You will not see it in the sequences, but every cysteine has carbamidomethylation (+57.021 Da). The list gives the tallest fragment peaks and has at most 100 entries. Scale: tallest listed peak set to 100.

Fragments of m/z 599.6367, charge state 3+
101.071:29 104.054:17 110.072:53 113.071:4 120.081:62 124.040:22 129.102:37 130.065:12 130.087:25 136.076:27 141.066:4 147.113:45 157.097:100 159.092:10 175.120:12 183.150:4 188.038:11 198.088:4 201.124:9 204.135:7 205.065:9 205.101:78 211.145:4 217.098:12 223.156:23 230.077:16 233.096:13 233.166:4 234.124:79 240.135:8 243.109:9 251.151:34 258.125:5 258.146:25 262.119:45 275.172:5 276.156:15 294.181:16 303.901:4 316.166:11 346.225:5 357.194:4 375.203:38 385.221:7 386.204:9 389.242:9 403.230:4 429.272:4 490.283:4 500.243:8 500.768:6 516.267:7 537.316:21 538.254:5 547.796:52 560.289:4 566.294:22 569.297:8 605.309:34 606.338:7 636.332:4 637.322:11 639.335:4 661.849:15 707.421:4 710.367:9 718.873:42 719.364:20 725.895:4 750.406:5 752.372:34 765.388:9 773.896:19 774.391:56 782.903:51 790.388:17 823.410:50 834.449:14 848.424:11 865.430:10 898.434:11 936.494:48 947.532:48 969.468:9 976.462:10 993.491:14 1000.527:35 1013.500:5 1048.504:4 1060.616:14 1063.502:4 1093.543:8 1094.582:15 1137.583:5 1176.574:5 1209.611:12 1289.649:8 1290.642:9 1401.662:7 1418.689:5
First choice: TMQNLN[+0.9840]DRLASYLEK
How sure: secure, 99%
Calculated mass: 1795.8774 Da
Precursor mass error: +6.0 ppm
Explained intensity: 38%
Bonds covered: 12 of 14
Observed mass: 1795.888 Da
Stretches of unproven order: R8-L9, S11-Y12
Annotated peaks: 147.113 is y1, 276.156 is y2, 389.242 is y3, 639.335 is y5, 710.367 is y6, 490.283 is y8^2, 1094.582 is y9, 547.796 is y9^2, 1209.611 is y10, 605.309 is y10^2, 661.849 is y11^2, 718.873 is y12^2, 782.903 is y13^2, 848.424 is y14^2, 233.096 is b2, 129.102 is y1-H2O, 130.087 is y1-NH3, 258.146 is y2-H2O, 403.230 is y7-H2O^2, 773.896 is y13-H2O^2, 774.391 is y13-NH3^2, 752.372 is b13-H2O^2, 205.101 is a2, 385.221 is int(DRL), 500.243 is int(LN[+0.9840]DR), 101.071 is imm Q, 104.054 is imm M, 136.076 is imm Y

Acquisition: Sample source (organism): Homo sapiens. Sample details: material: stimulated saliva; extract: LysC and trypsin digest; method: nano-LC C18 reversed phase, Q Exactive HF, top12 DDA HCD. Peptides were fragmented with HCD.